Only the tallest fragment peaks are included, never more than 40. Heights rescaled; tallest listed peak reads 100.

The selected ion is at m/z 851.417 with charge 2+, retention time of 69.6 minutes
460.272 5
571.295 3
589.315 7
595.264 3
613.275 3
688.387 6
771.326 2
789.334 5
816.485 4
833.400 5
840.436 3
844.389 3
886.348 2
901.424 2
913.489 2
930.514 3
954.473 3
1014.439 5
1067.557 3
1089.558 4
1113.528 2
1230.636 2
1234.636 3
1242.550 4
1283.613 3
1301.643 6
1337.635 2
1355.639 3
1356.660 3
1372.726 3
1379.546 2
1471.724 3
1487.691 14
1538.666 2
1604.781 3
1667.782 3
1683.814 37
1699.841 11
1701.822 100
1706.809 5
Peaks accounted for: -
Top hit: no reliable match

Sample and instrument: In terms of species, the sample is from Homo sapiens. Digestion: trypsin. Spectra were acquired on timsTOF Pro 2.